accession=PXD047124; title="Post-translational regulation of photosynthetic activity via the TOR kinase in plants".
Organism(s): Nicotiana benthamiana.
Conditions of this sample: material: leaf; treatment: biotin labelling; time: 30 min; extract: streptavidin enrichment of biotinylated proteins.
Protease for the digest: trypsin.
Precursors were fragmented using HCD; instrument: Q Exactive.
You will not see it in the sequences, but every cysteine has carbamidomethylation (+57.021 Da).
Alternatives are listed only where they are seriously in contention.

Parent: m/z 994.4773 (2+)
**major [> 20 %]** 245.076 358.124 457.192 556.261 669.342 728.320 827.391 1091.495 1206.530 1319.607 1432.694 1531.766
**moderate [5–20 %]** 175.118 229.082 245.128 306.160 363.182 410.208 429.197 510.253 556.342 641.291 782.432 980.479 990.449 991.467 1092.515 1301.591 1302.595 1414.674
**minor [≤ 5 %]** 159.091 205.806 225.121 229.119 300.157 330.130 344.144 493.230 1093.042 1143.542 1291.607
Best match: [Acetyl]-ADEVVLLDTYVSMFGMR, 99%
Modifications: acetylation on the N-terminus
Molecular formula: C88H138N20O28S2
Precursor error: -1.5 ppm
Stretches of unproven order: A1-D2
Peak annotations:
175.12 → y1
306.16 → y2
363.18 → y3
510.25 → y4
641.29 → y5
728.32 → y6
827.39 → y7
990.45 → y8
1091.50 → y9
1206.53 → y10
1319.61 → y11
1432.69 → y12
1531.77 → y13
229.08 → b2
358.12 → b3
457.19 → b4
556.26 → b5
669.34 → b6
782.43 → b7
493.23 → y4-NH3
1301.59 → y11-H2O
1302.60 → y11-NH3
1414.67 → y12-H2O
980.48 → b9-H2O
1143.54 → b10-H2O
330.13 → a3
429.20 → a4
229.12 → EV internal
245.08 → DE internal
344.14 → DEV internal